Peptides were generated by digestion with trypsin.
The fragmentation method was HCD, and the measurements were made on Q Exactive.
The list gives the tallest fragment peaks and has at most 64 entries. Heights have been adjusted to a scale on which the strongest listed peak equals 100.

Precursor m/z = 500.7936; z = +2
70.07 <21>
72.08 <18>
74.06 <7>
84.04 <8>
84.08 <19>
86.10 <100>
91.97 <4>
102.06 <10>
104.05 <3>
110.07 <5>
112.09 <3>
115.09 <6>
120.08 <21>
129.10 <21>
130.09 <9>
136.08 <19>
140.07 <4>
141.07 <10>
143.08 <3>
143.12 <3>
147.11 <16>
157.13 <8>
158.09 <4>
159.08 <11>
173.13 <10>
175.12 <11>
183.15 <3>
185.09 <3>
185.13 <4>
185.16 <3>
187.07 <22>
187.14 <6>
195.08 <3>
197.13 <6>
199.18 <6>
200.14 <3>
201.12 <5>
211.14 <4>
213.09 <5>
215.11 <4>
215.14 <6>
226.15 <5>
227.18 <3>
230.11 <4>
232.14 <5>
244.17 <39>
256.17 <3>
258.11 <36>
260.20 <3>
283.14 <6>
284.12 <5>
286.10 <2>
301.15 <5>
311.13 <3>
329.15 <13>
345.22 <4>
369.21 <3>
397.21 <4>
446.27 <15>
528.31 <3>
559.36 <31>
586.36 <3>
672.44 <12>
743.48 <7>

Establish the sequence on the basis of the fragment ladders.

Precursor m/z 500.7936 at 2+ works out to 999.573 Da neutral mass.

Start at 19.018 (water plus a proton) and follow the y series from the C-terminus:
y1 175.12: +156.10 = R
y2 232.14: +57.02 = G
y3 345.22: +113.08 = L/I
y4 446.27: +101.05 = T
y5 559.36: +113.09 = L/I
y6 672.44: +113.08 = L/I
y7 743.48: +71.04 = A
MH+ exceeds the last y ion by 257.10, corresponding to possibly A + W, or C(+57.02) + P, or E + Q (order not shown)

b fragments, read from the N-terminus, starting with one proton (1.007):
b ion 187.07: +186.06 = possibly W, or A + D, or E + G (order not shown)
b ion 258.11: +71.04 = A
b ion 329.15: +71.04 = A

Together the steps give [186.06 Da]AALLTLGR, with each open stretch written as its mass. Any L could be I.

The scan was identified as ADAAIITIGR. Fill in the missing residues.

186.06: AD, 186.064 by calculation
Whole peptide: calculated 999.571 Da, measured 999.573.

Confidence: very high, 99%
Fragment ions:
74.06 immonium T
86.10 immonium L/I
112.09 immonium R-NH3
115.09 internal AA-CO
143.08 internal AA
157.13 internal AI-CO
158.09 y1-NH3
159.08 a2
175.12 y1
185.13 internal AI
187.07 b2
187.14 internal IT-CO
197.13 internal IT-H2O
199.18 internal II-CO
215.11 y2-NH3
215.14 internal IT
227.18 internal II
230.11 a3
232.14 y2
256.17 internal AAI
258.11 b3
301.15 a4
311.13 b4-H2O
329.15 b4
345.22 y3
446.27 y4
559.36 y5
672.44 y6
743.48 y7